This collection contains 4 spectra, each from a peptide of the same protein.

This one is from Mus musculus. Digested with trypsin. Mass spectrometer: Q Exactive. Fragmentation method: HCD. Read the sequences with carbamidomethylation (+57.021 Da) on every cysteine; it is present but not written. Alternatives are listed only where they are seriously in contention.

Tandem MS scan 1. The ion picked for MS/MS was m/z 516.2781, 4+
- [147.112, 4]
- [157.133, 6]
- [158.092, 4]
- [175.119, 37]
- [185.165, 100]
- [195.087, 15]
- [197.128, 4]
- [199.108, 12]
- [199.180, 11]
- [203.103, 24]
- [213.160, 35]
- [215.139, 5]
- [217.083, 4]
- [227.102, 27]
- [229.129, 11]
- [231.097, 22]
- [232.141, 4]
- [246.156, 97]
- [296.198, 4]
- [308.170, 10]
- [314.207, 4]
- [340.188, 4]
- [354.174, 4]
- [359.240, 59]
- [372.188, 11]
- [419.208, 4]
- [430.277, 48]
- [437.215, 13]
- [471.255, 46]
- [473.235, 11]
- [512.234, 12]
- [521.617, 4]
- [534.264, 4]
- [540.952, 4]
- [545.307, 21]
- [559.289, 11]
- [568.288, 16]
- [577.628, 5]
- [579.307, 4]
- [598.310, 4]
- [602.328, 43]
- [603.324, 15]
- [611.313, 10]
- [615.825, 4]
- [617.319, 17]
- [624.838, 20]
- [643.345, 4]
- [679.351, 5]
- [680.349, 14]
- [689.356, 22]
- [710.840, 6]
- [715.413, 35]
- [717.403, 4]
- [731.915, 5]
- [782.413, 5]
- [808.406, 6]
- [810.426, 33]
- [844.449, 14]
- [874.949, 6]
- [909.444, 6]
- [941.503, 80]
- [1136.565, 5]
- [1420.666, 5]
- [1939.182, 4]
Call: VLTEK[GG]ELGHPEIGDAIAR, 99%
Peak labels: y(1)-NH3 158.092 | y(1) 175.119 | a(2) 185.165 | internal-GH 195.087 | internal-LT-H2O 197.128 | internal-PE-CO 199.108 | internal-TE-CO 203.103 | b(2) 213.160 | internal-LT 215.139 | internal-PE 227.102 | y(2)-NH3 229.129 | internal-TE 231.097 | y(2) 246.156 | b(3)-H2O 296.198 | internal-LGH 308.170 | b(3) 314.207 | internal-PEI 340.188 | internal-EK[GG]-H2O 354.174 | y(3) 359.240 | internal-EK[GG] 372.188 | y(4) 430.277 | internal-ELGH 437.215 | y(9)++ 471.255 | internal-TEK[GG] 473.235 | internal-PEIGD 512.234 | y(5) 545.307 | y(11)-H2O++ 559.289 | y(6) 602.328 | y(16)+++ 617.319 | y(12)++ 624.838 | y(13)-H2O++ 680.349 | y(13)++ 689.356 | y(7) 715.413 | b(14)-NH3++ 808.406 | y(14)++ 810.426 | y(8) 844.449 | y(15)++ 874.949 | y(9) 941.503

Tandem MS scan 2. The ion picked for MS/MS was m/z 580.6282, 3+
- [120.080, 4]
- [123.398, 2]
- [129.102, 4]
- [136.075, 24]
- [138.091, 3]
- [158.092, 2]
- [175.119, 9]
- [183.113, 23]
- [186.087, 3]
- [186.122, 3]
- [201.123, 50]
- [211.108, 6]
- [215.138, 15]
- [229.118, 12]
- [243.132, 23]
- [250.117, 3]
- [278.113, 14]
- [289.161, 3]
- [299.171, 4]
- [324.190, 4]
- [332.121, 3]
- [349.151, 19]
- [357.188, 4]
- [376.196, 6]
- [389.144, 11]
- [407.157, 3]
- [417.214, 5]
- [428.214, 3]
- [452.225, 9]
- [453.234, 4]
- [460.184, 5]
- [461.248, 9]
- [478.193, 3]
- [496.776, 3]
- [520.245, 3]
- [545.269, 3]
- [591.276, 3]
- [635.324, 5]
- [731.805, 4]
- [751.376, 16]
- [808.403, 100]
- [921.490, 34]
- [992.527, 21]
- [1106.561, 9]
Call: EVLEYNALGGK[GG]YNR, 99%
Peak labels: imm Y 136.075 | y(1)-NH3 158.092 | y(1) 175.119 | internal-NA 186.087 | a(2) 201.123 | b(2)-H2O 211.108 | internal-LE-CO 215.138 | b(2) 229.118 | internal-LE 243.132 | internal-YN-CO 250.117 | internal-YN 278.113 | y(2) 289.161 | internal-NAL 299.171 | b(3)-H2O 324.190 | internal-YNA 349.151 | internal-GGK[GG] 357.188 | y(5)++ 376.196 | internal-EYN-H2O 389.144 | internal-EYN 407.157 | y(3) 452.225 | b(4)-H2O 453.234 | y(7)++ 461.248 | internal-EYNA 478.193 | y(9)-NH3++ 545.269 | y(10)++ 635.324 | y(6) 808.403 | y(7) 921.490 | y(8) 992.527 | y(9) 1106.561

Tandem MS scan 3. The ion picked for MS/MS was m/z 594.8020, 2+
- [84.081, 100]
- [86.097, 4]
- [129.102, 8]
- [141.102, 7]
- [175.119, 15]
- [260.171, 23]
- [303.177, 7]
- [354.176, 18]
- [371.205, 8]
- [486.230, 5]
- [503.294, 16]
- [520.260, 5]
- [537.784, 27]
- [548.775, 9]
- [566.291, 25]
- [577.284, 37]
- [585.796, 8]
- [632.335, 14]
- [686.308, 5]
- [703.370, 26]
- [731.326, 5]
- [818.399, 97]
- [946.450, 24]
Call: K[GG]QDAESLQR, 99%
Peak labels: imm L/I 86.097 | y(1) 175.119 | y(2) 303.177 | b(2)-NH3 354.176 | b(2) 371.205 | b(3) 486.230 | y(4) 503.294 | precursor-H2O++ 585.796 | y(5) 632.335 | b(5) 686.308 | y(6) 703.370 | y(7) 818.399 | y(8) 946.450

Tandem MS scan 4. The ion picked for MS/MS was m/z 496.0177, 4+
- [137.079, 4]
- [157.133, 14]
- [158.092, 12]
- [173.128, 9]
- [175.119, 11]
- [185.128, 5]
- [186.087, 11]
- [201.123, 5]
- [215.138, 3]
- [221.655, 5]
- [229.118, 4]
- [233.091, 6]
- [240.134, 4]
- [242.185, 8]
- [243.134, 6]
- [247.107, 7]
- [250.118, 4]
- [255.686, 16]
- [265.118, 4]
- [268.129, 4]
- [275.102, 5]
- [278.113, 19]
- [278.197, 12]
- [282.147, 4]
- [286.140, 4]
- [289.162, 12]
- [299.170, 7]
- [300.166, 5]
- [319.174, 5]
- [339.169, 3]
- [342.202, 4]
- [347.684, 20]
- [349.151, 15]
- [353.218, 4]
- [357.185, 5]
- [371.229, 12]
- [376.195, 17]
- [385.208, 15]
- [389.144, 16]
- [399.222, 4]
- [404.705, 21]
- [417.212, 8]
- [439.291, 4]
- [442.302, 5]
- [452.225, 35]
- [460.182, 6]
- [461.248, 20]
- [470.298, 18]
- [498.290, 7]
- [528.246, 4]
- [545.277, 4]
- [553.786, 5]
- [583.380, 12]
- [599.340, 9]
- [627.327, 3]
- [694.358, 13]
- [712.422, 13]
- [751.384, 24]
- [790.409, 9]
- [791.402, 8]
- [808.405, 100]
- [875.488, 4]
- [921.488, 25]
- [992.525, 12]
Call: LKEVLEYNALGGK[GG]YNR, 99%
Peak labels: internal-AL-CO 157.133 | y(1)-NH3 158.092 | y(1) 175.119 | internal-AL 185.128 | internal-NA 186.087 | internal-EV-CO 201.123 | internal-LE-CO 215.138 | internal-EV 229.118 | b(2) 242.185 | internal-LE 243.134 | internal-YN-CO 250.118 | internal-YN 278.113 | y(2) 289.162 | internal-NAL 299.170 | internal-GK[GG] 300.166 | y(4)-NH3++ 339.169 | internal-EVL 342.202 | y(4)++ 347.684 | internal-YNA 349.151 | b(3)-H2O 353.218 | internal-GGK[GG] 357.185 | b(3) 371.229 | y(5)++ 376.195 | y(6)++ 404.705 | a(4) 442.302 | y(3) 452.225 | y(7)++ 461.248 | b(4) 470.298 | y(9)-NH3++ 545.277 | y(9)++ 553.786 | b(5) 583.380 | y(4) 694.358 | b(6) 712.422 | y(5) 751.384 | y(6) 808.405 | b(7) 875.488 | y(7) 921.488 | y(8) 992.525

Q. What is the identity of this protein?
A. Farnesyl pyrophosphate synthase (Fdps, Q920E5).

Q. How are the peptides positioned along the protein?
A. VLTEKELGHPEIGDAIAR (27-44), LKEVLEYNALGGKYNR (45-60), EVLEYNALGGKYNR (47-60), KQDAESLQR (76-84).

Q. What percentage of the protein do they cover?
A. 43 of 353 residues covered (12%).